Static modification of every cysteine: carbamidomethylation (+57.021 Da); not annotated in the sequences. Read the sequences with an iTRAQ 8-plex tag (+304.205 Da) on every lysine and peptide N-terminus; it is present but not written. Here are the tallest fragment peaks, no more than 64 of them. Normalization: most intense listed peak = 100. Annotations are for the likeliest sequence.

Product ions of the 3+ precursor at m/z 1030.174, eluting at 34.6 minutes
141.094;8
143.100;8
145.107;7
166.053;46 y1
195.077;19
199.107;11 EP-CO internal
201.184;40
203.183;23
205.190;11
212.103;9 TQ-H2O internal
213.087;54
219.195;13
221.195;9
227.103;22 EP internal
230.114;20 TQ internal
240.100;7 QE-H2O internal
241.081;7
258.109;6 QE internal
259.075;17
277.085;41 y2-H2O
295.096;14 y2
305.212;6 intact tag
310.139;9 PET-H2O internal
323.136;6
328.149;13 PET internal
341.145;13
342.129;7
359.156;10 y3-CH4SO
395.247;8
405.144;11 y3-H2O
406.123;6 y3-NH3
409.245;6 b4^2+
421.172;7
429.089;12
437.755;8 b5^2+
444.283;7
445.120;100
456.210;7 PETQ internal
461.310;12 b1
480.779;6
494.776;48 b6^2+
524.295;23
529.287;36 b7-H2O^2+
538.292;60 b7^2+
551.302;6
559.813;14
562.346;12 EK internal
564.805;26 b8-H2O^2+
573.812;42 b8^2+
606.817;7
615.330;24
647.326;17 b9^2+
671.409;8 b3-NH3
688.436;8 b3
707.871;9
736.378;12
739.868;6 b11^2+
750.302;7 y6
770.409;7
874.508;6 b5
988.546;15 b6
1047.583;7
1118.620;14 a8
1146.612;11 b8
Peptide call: RLNEGNSAM(ox)ANGIEKEPETQEM(ox), secure, 99%
Formula: C112[13C]14H210N36[15N]2O47S2; Bonds covered: 12 of 21; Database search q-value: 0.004; Observed mass: 3087.500 Da

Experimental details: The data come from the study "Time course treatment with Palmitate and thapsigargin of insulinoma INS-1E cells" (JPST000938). The analysed material came from Rattus rattus. Conditions of this sample: material: INS-1E insulinoma cells; strain: INS-1E. Proteins were cut into peptides with trypsin. Instrument: LTQ Orbitrap Velos; fragmentation: HCD.